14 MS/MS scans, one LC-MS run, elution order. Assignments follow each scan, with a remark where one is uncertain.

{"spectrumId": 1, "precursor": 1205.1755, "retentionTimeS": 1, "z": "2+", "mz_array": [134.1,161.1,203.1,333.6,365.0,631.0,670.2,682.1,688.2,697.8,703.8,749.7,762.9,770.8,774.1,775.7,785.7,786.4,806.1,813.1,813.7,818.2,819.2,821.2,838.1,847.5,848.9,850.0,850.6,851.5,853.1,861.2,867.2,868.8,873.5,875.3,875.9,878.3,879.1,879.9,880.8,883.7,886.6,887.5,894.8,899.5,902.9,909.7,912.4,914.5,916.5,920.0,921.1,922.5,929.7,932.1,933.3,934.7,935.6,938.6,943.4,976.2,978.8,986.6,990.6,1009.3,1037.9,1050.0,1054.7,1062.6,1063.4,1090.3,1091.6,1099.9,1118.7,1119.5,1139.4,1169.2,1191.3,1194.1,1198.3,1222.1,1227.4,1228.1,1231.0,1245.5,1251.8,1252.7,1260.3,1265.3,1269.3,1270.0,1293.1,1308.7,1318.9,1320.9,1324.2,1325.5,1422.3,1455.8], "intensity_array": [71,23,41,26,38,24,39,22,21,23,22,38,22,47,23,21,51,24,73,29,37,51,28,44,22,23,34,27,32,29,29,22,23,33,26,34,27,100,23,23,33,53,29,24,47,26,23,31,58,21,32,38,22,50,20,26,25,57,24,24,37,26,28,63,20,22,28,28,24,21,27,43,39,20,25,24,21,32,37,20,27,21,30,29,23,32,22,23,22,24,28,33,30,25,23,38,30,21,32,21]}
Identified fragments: none
Leading candidate: unknown
Neutral mass: 2408.336 Da

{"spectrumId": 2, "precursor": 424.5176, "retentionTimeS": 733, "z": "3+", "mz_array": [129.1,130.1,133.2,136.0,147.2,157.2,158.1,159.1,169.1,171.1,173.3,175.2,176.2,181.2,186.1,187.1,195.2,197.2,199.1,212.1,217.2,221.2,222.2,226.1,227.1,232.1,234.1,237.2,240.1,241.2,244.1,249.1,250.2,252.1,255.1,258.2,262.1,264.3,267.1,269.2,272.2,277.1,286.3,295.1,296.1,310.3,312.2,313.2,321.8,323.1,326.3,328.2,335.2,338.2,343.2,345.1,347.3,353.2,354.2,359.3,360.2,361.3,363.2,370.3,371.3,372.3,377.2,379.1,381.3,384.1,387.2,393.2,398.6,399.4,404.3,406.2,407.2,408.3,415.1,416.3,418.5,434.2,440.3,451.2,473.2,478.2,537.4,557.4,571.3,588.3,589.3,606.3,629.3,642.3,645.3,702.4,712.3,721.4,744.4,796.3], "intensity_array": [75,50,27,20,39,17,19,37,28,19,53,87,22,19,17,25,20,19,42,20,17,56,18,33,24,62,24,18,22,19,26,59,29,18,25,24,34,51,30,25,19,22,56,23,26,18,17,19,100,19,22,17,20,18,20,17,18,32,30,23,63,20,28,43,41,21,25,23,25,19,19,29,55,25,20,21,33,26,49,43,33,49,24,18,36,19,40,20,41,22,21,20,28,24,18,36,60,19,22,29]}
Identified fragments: {"175.2": "y1", "232.1": "y2", "347.3": "y3", "434.2": "y4", "571.3": "y5", "642.3": "y6", "321.8": "y6(2+)", "370.3": "y7(2+)", "796.3": "y8", "398.6": "y8(2+)", "377.2": "b3", "262.1": "a2", "418.5": "precursor-18(3+)"}
Leading candidate: C[Carbamidomethyl]ESVGPAHSDGR, probability 99%
Organism: Homo sapiens; Neutral mass: 1270.531 Da

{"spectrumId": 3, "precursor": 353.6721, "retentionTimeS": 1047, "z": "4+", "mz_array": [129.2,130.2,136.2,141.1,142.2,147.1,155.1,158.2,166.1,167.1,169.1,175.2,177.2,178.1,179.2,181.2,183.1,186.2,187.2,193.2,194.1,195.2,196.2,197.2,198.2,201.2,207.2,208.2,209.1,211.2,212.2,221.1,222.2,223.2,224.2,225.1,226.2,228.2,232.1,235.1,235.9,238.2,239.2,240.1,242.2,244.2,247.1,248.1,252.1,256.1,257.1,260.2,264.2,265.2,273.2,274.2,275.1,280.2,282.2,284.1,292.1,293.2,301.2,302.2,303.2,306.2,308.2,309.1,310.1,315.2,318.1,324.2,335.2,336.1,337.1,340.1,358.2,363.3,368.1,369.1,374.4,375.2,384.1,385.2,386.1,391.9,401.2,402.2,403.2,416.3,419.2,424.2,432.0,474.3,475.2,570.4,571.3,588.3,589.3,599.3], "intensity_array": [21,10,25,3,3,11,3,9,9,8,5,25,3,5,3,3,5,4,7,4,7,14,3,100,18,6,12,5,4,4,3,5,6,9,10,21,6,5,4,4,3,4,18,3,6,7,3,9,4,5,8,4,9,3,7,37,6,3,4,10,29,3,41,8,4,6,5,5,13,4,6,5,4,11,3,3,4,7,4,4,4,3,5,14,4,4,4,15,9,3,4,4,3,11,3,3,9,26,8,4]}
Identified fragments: none
Leading candidate: unidentified
Neutral mass: 1410.659 Da

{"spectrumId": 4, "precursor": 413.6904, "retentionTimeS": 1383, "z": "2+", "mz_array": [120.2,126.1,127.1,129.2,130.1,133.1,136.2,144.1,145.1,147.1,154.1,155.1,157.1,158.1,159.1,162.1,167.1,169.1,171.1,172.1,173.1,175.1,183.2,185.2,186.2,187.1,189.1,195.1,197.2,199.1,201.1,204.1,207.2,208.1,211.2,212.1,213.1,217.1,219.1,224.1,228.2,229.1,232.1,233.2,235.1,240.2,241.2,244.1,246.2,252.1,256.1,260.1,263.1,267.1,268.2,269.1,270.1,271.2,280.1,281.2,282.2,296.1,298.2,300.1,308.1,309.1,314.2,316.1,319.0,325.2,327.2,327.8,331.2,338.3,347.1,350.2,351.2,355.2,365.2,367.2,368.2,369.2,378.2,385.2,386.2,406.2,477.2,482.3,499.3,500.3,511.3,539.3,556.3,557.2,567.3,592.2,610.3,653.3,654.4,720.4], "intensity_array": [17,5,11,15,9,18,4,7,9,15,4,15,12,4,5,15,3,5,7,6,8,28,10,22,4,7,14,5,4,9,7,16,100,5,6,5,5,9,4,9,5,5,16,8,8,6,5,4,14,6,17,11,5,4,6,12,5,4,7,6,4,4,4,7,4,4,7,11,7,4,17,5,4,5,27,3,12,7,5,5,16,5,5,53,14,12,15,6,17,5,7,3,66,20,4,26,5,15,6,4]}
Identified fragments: {"147.1": "y1", "204.1": "y2", "351.2": "y3", "511.3": "y4", "256.1": "y4(2+)", "610.3": "y5", "217.1": "b2", "316.1": "b3", "129.2": "y1-18", "199.1": "b2-18", "298.2": "b3-18", "189.1": "a2", "120.2": "immonium F"}
Leading candidate: SEVC[Carbamidomethyl]FGK, probability 70%
Neutral mass: 825.366 Da

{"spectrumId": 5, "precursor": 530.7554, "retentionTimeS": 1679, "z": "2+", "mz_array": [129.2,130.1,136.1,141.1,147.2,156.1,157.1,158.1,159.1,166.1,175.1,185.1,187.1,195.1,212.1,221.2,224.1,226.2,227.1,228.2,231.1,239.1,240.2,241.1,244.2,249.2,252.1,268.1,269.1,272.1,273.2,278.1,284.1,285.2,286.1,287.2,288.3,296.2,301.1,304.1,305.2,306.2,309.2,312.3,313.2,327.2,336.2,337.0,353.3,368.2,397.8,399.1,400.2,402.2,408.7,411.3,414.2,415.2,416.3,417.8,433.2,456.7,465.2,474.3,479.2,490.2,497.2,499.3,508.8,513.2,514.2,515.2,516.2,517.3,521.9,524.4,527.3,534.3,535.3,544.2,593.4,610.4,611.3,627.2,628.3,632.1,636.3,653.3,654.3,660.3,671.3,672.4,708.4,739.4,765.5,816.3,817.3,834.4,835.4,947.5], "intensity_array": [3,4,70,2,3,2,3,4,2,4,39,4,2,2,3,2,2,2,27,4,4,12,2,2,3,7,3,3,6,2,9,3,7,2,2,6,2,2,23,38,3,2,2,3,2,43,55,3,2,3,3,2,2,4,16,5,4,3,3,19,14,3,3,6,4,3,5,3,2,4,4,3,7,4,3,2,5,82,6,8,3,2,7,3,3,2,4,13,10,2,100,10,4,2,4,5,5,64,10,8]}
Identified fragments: none
Leading candidate: no reliable match
Neutral mass: 1059.496 Da

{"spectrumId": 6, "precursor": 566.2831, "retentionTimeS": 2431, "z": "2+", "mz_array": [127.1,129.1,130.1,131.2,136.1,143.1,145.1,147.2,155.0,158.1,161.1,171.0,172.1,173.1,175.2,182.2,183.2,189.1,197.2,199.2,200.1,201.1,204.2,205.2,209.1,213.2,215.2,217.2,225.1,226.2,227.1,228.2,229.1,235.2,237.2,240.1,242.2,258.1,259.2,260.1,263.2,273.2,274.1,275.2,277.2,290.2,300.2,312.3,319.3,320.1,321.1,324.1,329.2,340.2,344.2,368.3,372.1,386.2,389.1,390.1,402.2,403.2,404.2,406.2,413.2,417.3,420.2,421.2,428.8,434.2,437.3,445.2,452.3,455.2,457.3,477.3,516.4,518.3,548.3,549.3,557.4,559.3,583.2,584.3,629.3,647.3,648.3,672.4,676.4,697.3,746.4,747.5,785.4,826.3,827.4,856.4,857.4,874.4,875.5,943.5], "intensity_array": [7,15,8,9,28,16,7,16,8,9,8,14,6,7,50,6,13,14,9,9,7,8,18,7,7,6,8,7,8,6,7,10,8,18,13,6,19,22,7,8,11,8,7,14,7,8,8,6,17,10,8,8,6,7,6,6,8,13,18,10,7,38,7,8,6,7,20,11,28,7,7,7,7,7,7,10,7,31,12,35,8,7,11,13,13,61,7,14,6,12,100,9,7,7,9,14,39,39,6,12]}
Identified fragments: {"175.2": "y1", "290.2": "y2", "403.2": "y3", "518.3": "y4", "647.3": "y5", "324.1": "y5(2+)", "746.4": "y6", "874.4": "y7", "145.1": "b2", "258.1": "b3", "386.2": "b4", "158.1": "y1-17", "629.3": "y5-18", "856.4": "y7-18", "857.4": "y7-17", "127.1": "b2-18", "240.1": "b3-18", "368.3": "b4-18", "457.3": "a5", "404.2": "y3 iso1", "648.3": "y5 iso1", "747.5": "y6 iso1", "875.5": "y7 iso1"}
Leading candidate: SGLQVEDLDR, probability 99%
Organism: Homo sapiens; Neutral mass: 1130.552 Da

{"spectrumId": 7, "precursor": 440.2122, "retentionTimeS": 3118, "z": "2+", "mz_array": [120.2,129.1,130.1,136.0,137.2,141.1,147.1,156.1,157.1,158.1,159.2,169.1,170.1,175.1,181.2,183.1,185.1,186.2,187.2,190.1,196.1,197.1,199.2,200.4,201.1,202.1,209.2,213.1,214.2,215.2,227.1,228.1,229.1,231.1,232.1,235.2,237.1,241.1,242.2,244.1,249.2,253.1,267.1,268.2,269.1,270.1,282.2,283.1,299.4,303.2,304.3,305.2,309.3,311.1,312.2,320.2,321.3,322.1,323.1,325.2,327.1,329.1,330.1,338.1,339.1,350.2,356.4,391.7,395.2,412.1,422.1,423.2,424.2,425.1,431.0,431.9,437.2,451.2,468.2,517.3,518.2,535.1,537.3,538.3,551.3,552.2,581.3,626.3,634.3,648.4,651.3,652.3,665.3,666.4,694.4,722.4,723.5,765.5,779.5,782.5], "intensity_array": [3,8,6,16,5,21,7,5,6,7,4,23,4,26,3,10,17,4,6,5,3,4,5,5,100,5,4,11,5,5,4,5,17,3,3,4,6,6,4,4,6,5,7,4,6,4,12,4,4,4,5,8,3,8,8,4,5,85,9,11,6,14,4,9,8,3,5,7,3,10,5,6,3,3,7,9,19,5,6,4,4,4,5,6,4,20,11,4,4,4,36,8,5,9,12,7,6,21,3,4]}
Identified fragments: {"175.1": "y1", "322.1": "y2", "437.2": "y3", "552.2": "y4", "651.3": "y5", "229.1": "b2", "157.1": "y1-18", "158.1": "y1-17", "305.2": "y2-17", "201.1": "a2", "652.3": "y5 iso1"}
Leading candidate: DLVDDFR, probability 90%
Organism: Homo sapiens; Neutral mass: 878.410 Da

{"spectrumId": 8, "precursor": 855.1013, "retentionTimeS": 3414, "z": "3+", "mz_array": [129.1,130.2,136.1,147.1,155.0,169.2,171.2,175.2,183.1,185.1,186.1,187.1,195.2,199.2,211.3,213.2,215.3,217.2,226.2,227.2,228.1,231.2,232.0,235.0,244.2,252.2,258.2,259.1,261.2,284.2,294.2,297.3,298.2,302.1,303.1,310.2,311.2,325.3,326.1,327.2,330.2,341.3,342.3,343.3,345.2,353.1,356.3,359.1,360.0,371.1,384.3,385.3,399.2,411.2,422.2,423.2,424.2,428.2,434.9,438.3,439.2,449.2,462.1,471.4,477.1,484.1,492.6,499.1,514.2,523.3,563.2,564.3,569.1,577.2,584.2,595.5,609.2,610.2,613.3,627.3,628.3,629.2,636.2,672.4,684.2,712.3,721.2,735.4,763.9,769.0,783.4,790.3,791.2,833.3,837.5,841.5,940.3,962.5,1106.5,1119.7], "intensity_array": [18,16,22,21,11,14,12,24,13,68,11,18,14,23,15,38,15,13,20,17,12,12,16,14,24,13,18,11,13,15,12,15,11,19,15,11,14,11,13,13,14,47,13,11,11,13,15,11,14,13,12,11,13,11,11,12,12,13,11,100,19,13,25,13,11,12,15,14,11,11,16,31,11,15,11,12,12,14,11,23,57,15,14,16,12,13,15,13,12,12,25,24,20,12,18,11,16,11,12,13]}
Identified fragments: {"147.1": "y1", "244.2": "y2", "341.3": "y3", "438.3": "y4", "213.2": "b2", "284.2": "b3", "627.3": "b12(2+)", "129.1": "y1-18", "226.2": "y2-18", "195.2": "b2-18", "185.1": "a2", "439.2": "y4 iso1"}
Leading candidate: LVAC[Carbamidomethyl]AQSGHEVTLSNLNLSMPPPK, probability 90%
Organism: Homo sapiens; Neutral mass: 2562.282 Da

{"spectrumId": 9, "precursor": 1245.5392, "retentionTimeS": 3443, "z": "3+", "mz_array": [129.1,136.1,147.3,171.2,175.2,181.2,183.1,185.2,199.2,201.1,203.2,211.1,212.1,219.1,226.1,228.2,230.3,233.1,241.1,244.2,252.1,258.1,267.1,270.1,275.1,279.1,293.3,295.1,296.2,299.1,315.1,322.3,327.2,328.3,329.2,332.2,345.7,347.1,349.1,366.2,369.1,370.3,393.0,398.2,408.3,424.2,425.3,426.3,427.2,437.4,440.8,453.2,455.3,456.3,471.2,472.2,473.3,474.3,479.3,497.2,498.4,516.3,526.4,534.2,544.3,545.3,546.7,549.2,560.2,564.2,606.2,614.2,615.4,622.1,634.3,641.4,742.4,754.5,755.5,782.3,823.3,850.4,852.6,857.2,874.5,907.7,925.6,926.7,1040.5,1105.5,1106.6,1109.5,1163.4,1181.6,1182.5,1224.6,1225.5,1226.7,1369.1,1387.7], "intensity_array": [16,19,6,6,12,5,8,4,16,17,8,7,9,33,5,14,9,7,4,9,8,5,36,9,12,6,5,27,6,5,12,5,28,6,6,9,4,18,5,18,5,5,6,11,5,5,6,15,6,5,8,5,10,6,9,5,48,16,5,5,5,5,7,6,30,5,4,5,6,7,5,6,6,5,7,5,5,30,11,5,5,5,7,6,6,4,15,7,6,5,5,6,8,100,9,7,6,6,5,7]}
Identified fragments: none
Leading candidate: unassigned
Neutral mass: 3733.596 Da

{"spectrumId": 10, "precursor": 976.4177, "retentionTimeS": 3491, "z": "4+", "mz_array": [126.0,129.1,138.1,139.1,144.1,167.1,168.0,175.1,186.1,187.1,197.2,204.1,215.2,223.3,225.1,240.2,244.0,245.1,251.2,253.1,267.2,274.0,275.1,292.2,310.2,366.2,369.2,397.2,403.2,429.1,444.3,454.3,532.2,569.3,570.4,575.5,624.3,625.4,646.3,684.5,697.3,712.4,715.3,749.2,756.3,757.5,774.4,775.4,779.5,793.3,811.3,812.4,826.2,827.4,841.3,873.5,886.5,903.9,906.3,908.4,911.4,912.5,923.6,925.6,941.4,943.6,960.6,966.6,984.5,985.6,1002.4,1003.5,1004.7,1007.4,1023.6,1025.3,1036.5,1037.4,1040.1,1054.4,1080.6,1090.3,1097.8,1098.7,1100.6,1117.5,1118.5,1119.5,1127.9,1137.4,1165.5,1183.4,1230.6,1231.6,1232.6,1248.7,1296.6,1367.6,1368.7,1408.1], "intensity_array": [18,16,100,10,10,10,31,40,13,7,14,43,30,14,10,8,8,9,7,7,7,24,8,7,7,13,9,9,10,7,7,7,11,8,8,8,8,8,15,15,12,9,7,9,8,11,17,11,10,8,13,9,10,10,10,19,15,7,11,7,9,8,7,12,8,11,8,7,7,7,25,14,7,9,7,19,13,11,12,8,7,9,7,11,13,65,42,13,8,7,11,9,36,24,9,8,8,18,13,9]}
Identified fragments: none
Leading candidate: no confident match
Neutral mass: 3901.642 Da

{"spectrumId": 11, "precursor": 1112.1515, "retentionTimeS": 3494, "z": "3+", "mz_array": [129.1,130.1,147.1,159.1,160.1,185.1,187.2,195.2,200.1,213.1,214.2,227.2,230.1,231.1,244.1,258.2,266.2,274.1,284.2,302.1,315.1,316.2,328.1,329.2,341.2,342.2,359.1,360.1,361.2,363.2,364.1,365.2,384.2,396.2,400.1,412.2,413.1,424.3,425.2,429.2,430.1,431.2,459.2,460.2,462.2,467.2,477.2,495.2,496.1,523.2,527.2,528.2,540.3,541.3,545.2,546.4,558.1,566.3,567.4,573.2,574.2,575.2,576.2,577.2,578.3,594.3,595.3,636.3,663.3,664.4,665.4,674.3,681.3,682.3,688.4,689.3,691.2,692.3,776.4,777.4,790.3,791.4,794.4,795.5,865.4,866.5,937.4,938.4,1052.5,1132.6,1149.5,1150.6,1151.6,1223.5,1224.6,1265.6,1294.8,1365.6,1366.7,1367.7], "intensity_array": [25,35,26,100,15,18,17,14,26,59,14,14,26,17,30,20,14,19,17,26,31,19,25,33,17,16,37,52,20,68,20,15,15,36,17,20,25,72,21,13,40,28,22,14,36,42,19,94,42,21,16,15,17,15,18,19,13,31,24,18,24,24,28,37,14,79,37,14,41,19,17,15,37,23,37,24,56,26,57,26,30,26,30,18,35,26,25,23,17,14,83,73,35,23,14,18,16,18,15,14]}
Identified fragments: none
Leading candidate: no reliable match
Neutral mass: 3333.433 Da

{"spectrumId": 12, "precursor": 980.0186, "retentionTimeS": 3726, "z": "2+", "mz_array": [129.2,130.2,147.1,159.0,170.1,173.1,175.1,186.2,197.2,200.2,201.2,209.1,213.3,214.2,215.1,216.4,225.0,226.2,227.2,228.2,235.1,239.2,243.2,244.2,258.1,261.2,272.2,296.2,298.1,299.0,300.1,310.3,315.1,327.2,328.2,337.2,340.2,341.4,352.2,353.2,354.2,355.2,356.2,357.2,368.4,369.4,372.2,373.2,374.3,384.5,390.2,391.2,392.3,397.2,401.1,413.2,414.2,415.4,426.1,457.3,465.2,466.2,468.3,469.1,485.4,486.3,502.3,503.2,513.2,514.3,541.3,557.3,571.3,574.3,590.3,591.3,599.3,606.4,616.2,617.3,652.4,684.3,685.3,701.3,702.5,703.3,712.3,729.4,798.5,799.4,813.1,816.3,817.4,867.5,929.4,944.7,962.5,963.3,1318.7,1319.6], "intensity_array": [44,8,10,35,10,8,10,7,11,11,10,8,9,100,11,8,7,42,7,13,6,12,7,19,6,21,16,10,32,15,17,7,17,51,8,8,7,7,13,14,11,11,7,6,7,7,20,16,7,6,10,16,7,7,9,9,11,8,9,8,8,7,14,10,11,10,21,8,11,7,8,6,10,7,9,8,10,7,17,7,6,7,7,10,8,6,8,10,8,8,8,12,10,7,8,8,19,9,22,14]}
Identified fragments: none
Leading candidate: no confident match
Neutral mass: 1958.023 Da

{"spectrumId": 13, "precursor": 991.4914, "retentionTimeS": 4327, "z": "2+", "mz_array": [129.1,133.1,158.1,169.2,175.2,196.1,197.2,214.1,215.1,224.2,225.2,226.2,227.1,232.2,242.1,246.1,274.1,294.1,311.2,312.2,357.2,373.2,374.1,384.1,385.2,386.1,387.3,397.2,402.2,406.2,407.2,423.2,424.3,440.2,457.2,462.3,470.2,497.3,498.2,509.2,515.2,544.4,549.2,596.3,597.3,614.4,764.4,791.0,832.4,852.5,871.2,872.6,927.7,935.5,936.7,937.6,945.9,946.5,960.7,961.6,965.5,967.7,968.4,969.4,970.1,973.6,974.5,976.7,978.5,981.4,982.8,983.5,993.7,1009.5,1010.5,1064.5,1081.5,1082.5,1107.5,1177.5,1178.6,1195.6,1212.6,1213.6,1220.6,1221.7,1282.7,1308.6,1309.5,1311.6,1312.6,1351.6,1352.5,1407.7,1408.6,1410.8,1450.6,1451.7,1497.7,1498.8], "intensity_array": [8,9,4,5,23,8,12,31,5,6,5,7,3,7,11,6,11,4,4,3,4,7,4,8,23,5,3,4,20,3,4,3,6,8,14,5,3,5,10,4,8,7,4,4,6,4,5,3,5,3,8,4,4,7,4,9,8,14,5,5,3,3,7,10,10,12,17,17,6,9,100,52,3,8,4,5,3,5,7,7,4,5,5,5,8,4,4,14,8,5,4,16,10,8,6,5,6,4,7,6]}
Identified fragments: none
Leading candidate: unknown
Neutral mass: 1980.968 Da

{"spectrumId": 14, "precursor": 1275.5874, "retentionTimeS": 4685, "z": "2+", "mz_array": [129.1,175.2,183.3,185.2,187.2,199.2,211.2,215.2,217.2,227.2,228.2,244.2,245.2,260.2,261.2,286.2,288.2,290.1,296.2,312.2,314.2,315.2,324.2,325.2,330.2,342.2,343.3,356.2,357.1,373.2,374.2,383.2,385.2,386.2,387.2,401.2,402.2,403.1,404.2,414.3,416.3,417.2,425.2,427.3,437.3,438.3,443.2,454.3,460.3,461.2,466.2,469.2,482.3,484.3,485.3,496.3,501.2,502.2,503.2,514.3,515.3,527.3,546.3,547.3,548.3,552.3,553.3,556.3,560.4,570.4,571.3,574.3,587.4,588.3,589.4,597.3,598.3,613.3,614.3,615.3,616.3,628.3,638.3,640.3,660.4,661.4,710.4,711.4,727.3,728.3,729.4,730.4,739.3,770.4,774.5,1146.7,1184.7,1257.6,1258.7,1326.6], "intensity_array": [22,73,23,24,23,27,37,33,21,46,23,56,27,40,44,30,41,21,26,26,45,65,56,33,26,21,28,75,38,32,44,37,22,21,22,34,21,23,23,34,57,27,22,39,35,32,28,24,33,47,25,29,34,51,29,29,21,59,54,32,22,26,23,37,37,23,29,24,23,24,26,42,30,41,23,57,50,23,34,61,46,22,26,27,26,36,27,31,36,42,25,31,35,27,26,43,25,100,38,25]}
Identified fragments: {"175.2": "y1", "638.3": "y5", "739.3": "y6", "1326.6": "y11", "374.2": "b3", "286.2": "y2-17", "227.2": "b2-18", "356.2": "b3-18", "217.2": "a2"}
Leading candidate: FPEELTQTFMSC[Carbamidomethyl]NLITGMFQR, probability 75%
Neutral mass: 2549.160 Da

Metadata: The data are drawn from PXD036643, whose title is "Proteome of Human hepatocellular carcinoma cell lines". Species of origin: Homo sapiens. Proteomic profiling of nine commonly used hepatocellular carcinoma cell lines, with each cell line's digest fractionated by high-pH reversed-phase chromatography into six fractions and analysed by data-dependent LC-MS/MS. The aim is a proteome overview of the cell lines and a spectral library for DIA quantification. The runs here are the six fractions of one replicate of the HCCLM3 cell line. Recorded for this sample: run type: fraction series; strain: HCCLM3; material: cultured cells; health: hepatocellular carcinoma; medium: DMEM with 10% fetal bovine serum; extract: whole-cell lysate tryptic peptides, high-pH reversed-phase fractionated; fraction: 1. Protein cleavage by trypsin. Peptides were fragmented with HCD and the spectra were recorded on Q Exactive HF. Fragment m/z values are accurate only to about 0.5.